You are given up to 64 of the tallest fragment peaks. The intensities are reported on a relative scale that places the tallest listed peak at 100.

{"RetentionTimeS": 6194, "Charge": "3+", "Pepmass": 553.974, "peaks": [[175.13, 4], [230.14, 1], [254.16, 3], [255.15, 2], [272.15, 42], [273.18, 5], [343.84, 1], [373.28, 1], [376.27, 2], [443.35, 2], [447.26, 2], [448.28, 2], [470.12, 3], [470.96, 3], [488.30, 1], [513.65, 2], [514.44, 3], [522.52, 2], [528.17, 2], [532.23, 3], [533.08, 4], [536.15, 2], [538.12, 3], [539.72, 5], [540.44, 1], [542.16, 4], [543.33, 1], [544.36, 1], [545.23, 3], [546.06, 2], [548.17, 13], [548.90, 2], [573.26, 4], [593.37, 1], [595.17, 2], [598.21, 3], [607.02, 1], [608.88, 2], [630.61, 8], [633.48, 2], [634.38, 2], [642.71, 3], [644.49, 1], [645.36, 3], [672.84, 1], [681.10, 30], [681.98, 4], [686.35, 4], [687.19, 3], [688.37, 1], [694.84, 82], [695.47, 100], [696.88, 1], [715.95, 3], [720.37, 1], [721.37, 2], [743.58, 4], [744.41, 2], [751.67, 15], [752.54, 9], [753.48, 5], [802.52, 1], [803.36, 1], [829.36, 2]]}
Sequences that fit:
1. (tmt)-TNQIQAAFREPR | 50%
Precursor neutral mass: 1658.900 Da
Labelled peaks:
y1: 175.13
y2-H2O: 254.16
y2: 272.15
b6++: 443.35
a3: 545.23
prec-H2O+++: 548.17
b3: 573.26
b9++: 630.61
b10++: 694.84
b11++: 743.58

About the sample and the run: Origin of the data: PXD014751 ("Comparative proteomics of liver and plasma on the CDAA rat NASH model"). The sample material stems from Rattus norvegicus. Recorded for this sample: strain: Han Wistar (RjHan:WI); time: 12 weeks on diet; diet: CDAA and CSAA animals mixed in one TMT plex. Protein digestion was performed with trypsin. Measured on Orbitrap Fusion Lumos (CID). Fragment masses are of low resolution, good to about 0.5 m/z.